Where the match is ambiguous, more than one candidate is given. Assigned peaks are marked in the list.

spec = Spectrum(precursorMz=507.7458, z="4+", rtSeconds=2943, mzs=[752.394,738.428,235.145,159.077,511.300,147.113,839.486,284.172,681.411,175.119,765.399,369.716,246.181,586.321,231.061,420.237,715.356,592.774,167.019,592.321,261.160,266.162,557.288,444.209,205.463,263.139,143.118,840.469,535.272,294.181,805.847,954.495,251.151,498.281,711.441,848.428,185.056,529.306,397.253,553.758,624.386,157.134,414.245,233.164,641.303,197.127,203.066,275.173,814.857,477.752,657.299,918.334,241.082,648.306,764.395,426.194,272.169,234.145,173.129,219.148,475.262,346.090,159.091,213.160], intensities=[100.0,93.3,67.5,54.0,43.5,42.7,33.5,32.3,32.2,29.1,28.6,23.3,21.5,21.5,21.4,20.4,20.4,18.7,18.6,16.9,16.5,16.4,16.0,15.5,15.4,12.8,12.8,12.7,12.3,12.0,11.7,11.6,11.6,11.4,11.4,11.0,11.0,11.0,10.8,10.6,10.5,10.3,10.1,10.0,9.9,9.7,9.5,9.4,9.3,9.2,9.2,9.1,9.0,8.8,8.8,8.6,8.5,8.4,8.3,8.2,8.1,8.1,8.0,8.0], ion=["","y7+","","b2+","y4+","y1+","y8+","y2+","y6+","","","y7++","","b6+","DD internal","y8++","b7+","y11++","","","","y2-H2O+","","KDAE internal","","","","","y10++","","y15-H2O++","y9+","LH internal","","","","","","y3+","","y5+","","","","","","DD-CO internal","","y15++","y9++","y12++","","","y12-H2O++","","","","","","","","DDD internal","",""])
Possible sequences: {"SAIKDAEEDDDTGGINLHK": "99%"}
PTMs: none
Molecular formula: C83H134N24O35
Theoretical neutral mass: 2026.9443 Da
Precursor mass error: +4.8 ppm
Explained intensity: 51%
Source protein: Probable ATP-dependent RNA helicase DDX10 (DDX10, Q13206)
Species: Homo sapiens
Measured neutral mass: 2026.954 Da
Order not fixed by the main ion series: S1-A2, I3-K4, D5-A6

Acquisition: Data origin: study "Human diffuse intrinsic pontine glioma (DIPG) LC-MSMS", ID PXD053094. Sample: Homo sapiens. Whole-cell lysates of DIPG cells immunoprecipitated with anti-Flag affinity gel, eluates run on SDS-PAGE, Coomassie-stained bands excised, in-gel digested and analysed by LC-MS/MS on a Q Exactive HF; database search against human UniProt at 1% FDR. Recorded for this sample: material: anti-Flag immunoprecipitate from whole-cell lysate; extract: Flag affinity pull-down, SDS-PAGE gel bands. Digestion enzyme: trypsin. How were the spectra acquired? On Q Exactive HF, using HCD.